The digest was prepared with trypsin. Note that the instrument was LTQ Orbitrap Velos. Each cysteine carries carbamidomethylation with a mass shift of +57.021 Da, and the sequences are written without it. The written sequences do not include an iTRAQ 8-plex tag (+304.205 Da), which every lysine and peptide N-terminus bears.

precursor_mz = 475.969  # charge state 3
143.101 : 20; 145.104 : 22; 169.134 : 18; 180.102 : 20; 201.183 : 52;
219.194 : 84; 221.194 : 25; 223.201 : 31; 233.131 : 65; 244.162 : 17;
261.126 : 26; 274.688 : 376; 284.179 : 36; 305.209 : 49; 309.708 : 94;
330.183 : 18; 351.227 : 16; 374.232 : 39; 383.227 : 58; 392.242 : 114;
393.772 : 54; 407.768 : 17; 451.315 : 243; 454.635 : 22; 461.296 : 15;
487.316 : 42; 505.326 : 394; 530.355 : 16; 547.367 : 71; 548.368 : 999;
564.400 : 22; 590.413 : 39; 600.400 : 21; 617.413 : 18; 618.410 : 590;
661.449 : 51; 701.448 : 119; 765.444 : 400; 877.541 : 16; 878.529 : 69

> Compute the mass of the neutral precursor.
The calculation (m/z − 1.00728) × 3 returns 1424.885 Da.

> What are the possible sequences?
SLLM[Oxidation]IPK, probability 99%

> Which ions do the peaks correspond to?
548.37,y2
618.41,b3
765.44,b4
505.33,b2
274.69,y2^2
451.32,y1
701.45,b4-CH4SO
392.24,b1
878.53,b5
233.13,int. LM[Oxidation]-CO
661.45,y3
305.21,whole tag
487.32,b2-H2O
590.41,a3
261.13,int. LM[Oxidation]
454.64,p-CH4SO^3
600.40,b3-H2O
530.36,y2-H2O